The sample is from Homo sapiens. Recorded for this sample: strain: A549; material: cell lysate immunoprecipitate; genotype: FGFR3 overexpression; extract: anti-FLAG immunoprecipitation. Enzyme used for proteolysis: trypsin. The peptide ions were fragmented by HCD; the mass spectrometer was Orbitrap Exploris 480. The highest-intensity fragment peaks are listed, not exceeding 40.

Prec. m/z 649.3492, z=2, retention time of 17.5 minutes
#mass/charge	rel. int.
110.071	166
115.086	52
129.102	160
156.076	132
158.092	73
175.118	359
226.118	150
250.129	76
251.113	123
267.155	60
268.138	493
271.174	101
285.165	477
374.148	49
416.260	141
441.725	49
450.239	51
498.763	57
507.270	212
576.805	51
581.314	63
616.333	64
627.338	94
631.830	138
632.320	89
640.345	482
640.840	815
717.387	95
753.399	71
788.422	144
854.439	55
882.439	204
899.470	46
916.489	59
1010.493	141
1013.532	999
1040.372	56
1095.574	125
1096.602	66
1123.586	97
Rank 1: QRPQATAEQIR
Reliability: very strong, 99%
Other contenders: -
PTMs: none
Bonds covered: 9 of 10
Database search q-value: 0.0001
From protein: Ubiquitin-associated protein 2-like (UBAP2L, Q14157)
Taxon: Homo sapiens
Neutral mass: 1296.684 Da
Order not fixed by the main ion series: Q1-R2
Fragment annotation: 1013.53 y9, 640.84 parent-17^2, 268.14 b2-17, 640.35 parent-18^2, 285.17 b2, 175.12 y1, 507.27 y9^2, 882.44 b8, 226.12 internal PQ, 788.42 y7, 1010.49 b9, 416.26 y3, 271.17 y2-17, 1123.59 b10, 717.39 y6, 158.09 y1-17, 753.40 b7, 616.33 y5, 581.31 b5, 267.16 b2-18, 916.49 y8, 498.76 y9-17^2, 854.44 a8, 576.81 y10-17^2, 441.73 b8^2